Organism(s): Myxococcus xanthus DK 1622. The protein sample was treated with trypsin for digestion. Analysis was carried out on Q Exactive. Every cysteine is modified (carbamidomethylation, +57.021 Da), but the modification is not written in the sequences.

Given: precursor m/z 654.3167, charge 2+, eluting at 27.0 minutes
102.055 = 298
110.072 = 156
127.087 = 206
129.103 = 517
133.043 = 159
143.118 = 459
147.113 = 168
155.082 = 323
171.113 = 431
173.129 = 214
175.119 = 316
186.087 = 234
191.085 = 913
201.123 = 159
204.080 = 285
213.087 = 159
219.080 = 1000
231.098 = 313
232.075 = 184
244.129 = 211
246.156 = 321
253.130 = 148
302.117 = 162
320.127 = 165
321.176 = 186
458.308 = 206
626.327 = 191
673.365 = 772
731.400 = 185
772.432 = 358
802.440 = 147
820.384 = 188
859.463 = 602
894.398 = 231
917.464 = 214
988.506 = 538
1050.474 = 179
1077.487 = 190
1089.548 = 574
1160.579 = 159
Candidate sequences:
1) M(ox)ATESVGQLEAR, probability 99%
Modifications: oxidation on M1 | Molecular formula: C52H90N16O21S | Theoretical neutral mass: 1306.6187 Da | Error: +0.1 ppm | Share of listed intensity explained: 58% | Backbone bonds with an ion: 7 of 11 | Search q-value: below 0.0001 | From protein: Dipeptidyl-peptidase (MXAN_2498, Q1D9F6) | Measured neutral mass: 1306.619 Da | Residues the ladder does not order: M1-A2, G7-E10
Peaks accounted for: 175.119 (y1), 246.156 (y2), 673.365 (y6), 772.432 (y7), 859.463 (y8), 988.506 (y9), 1089.548 (y10), 219.080 (b2), 320.127 (b3), 155.082 (b2-64), 302.117 (b3-18), 191.085 (a2), 186.087 (internal GQ), 213.087 (internal TE-18), 231.098 (internal TE), 244.129 (internal SVG), 102.055 (immonium E)
Probably co-isolated: CACDASADGLIR (2+), giving 232.075 (b2), 458.308 (y4), 731.400 (y7), 802.440 (y8), 917.464 (y9)